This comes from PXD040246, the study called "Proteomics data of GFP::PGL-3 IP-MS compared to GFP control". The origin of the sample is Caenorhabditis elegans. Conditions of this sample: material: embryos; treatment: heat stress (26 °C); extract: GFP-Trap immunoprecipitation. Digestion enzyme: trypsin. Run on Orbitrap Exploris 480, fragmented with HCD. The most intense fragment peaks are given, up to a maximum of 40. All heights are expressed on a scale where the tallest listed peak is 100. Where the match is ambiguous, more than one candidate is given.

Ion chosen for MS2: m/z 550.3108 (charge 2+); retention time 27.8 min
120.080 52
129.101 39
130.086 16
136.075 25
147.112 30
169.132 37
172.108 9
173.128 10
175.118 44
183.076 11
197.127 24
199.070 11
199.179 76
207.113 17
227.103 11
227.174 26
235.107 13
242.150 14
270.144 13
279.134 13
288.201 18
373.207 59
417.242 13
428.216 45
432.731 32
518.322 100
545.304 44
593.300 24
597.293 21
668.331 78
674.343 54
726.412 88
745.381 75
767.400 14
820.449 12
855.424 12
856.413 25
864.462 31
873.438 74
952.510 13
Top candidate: LLQAEGAELR
Estimated probability: 0.99
Modified residues: none
Elemental formula: C47H82N14O16
Theoretical neutral mass: 1098.6033 Da
Mass error: +3.4 ppm
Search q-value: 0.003
Organism: Caenorhabditis elegans
Residues whose order the peaks leave open: G6-A7
Matched peaks: 175.12 y1, 199.18 a2, 227.17 b2, 288.20 y2, 417.24 y3, 428.22 y8-H2O++, 545.30 y5, 674.34 y6, 745.38 y7, 855.42 y8-H2O, 856.41 y8-NH3, 873.44 y8